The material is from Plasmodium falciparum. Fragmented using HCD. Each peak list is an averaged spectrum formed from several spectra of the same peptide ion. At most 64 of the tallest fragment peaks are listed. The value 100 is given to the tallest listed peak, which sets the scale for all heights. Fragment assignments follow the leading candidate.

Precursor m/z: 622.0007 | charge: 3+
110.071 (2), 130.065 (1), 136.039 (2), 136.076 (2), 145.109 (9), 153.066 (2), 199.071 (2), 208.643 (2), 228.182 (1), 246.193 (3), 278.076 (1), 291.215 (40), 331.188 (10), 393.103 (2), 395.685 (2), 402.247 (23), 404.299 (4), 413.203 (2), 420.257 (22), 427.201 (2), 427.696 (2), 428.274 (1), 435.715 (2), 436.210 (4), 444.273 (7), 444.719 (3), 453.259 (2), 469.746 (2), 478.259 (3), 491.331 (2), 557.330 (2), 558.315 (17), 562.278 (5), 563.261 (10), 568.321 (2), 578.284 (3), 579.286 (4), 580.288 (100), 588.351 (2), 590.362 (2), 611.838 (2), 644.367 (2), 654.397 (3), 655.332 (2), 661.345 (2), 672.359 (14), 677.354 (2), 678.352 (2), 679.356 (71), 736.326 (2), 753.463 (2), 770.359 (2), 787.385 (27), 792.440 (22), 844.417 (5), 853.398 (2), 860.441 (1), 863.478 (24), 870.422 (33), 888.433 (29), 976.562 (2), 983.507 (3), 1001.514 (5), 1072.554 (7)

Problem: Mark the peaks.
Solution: y(3) (580.288), y(4) (679.356), y(1) (291.215), b(6)-H2O (870.422), b(6) (888.433), b(5) (787.385), y(6) (863.478), y(2)-H2O (402.247), y(5) (792.440), y(2) (420.257), b(3) (558.315), b(4) (672.359), y(3)-NH3 (563.261), b(1) (331.188), intact tag (145.109), b(2) (444.273), b(8) (1072.554), y(3)-H2O (562.278), b(7) (1001.514), b(7)-H2O (983.507), y(7) (976.562), b(4)-NH3 (655.332), y(4)-H2O (661.345), b(5)-NH3 (770.359), a(4) (644.367), a(6) (860.441)

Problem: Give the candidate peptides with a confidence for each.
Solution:
1. [+144.1021]-WINNDTIAIVC[+57.0215]EK[+144.1021] (99%)

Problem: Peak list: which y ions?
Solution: y1, y2, y3, y4, y5, y6 and y7.

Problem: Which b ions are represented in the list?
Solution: b1, b2, b3, b4, b5, b6, b7 and b8.